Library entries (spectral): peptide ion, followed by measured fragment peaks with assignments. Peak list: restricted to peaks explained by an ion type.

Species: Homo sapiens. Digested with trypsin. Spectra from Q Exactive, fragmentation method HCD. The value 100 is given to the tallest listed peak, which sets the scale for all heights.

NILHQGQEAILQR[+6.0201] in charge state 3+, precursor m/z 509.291
* 101.072  26.3 "immonium Q"
* 102.056  21.8 "immonium E"
* 110.072  66.9 "immonium H"
* 181.139  43.1 "y1"
* 200.140  100.0 "a2"
* 223.157  8.1 "internal LH-CO"
* 228.135  22.4 "b2"
* 242.151  17.5 "internal LQ"
* 251.151  47.5 "internal LH"
* 292.172  10.9 "y2-NH3"
* 309.200  22.9 "y2"
* 379.212  17.4 "internal LHQ"
* 422.285  60.4 "y3"
* 478.286  11.6 "b4"
* 535.367  40.2 "y4"
* 606.407  42.7 "y5"
* 641.347  8.1 "y11-NH3²⁺"
* 649.873  10.0 "y11²⁺"
* 735.445  25.4 "y6"
* 1031.558  10.5 "y9-NH3"
* 1048.599  23.6 "y9"
Chance of being right: 99%

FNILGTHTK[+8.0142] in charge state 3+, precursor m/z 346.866
* 110.072  9.4 "immonium H"
* 120.081  100.0 "immonium F"
* 137.117  3.8 "y1-H2O"
* 143.118  10.4 "internal LG-CO"
* 155.129  4.7 "y1"
* 171.113  3.6 "internal LG"
* 200.140  16.9 "internal NI-CO"
* 228.135  3.7 "internal NI"
* 234.124  1.9 "a2"
* 239.114  4.3 "internal TH"
* 245.092  3.7 "b2-NH3"
* 256.176  3.3 "y2"
* 262.119  6.4 "b2"
* 276.156  2.9 "y5²⁺"
* 278.125  1.8 "internal GTH-H2O"
* 296.135  3.7 "internal GTH"
* 332.698  2.0 "y6²⁺"
* 375.225  2.8 "y3-H2O"
* 393.236  3.5 "y3"
* 397.185  2.3 "internal GTHT"
* 409.222  1.9 "internal LGTH"
* 494.280  1.8 "y4"
* 533.294  5.4 "y5-H2O"
* 551.303  20.4 "y5"
* 646.379  3.5 "y6-H2O"
* 664.389  13.1 "y6"
Chance of being right: 99%

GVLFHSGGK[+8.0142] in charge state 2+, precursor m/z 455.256
* 110.072  69.6 "immonium H"
* 120.081  20.3 "immonium F"
* 129.103  100.0 "a2"
* 137.117  16.1 "y1-H2O"
* 155.127  11.9 "y1"
* 157.098  30.8 "b2"
* 225.099  7.1 "internal HS"
* 247.134  16.3 "y5²⁺"
* 257.141  11.6 "internal FH-CO"
* 269.170  7.6 "y3"
* 270.182  6.8 "b3"
* 285.135  16.3 "internal FH"
* 320.668  13.8 "y6²⁺"
* 356.203  34.2 "y4"
* 377.212  20.6 "y7²⁺"
* 398.220  8.4 "internal LFH"
* 475.255  11.7 "y5-H2O"
* 493.261  44.3 "y5"
* 640.334  44.8 "y6"
* 735.403  6.5 "y7-H2O"
* 753.415  47.5 "y7"
Chance of being right: 99%

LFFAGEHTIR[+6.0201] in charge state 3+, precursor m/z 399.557
* 110.072  7.3 "immonium H"
* 120.081  100.0 "immonium F"
* 181.140  7.0 "y1"
* 191.118  11.5 "internal FA-CO"
* 219.113  5.8 "internal FA"
* 233.166  20.9 "a2"
* 257.665  2.3 "y4-H2O²⁺"
* 261.161  3.0 "b2"
* 266.669  7.4 "y4²⁺"
* 267.149  11.0 "internal FF-CO"
* 276.135  2.4 "internal FAG"
* 294.224  1.9 "y2"
* 295.145  4.5 "internal FF"
* 322.185  2.4 "y5-H2O²⁺"
* 350.697  2.4 "y6-H2O²⁺"
* 352.199  3.1 "internal HTI"
* 359.701  11.1 "y6²⁺"
* 386.216  3.1 "y7-H2O²⁺"
* 395.170  2.0 "internal AGEH"
* 395.221  17.9 "y7²⁺"
* 395.273  7.6 "y3"
* 468.755  8.7 "y8²⁺"
* 532.331  12.0 "y4"
* 718.395  24.4 "y6"
* 789.432  21.9 "y7"
* 936.500  2.6 "y8"
Chance of being right: 99%